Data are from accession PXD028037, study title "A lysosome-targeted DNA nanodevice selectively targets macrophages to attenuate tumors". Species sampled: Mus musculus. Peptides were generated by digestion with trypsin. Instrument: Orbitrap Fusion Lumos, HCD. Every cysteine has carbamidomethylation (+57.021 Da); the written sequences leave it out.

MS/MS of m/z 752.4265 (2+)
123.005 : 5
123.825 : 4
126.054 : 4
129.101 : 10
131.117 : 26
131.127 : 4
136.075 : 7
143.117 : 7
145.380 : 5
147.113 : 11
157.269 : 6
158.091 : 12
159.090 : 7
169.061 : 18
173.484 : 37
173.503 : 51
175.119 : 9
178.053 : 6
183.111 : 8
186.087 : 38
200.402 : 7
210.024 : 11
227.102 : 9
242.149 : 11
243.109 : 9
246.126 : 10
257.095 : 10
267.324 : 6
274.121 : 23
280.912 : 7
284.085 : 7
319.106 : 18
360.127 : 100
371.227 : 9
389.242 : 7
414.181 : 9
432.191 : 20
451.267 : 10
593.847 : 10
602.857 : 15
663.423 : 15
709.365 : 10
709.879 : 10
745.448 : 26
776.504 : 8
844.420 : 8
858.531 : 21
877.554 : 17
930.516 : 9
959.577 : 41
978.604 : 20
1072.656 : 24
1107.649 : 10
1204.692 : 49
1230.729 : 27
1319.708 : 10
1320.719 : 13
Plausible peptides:
#1 LCSALTLSGLVEIK (confidence 99%)
Modified residues: only the fixed ones
Theoretical neutral mass: 1502.8378 Da
Share of listed intensity explained: 28%
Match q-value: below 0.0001
Precursor neutral mass: 1502.838 Da
Matched peaks: y1-H2O = 129.10 | y1 = 147.11 | a2 = 246.13 | b2 = 274.12 | CSA internal = 319.11 | y3-H2O = 371.23 | y3 = 389.24 | b4-H2O = 414.18 | b4 = 432.19 | y7 = 745.45 | y8 = 858.53 | y9 = 959.58 | y10 = 1072.66 | y12 = 1230.73
Probably mixed in: NADPETTLLVYLR, charge 2, m/z 752.90; its peaks: y1 = 175.12 | b2 = 186.09 | y3 = 451.27 | y5 = 663.42 | y6 = 776.50 | y7 = 877.55 | y8 = 978.60 | y10 = 1204.69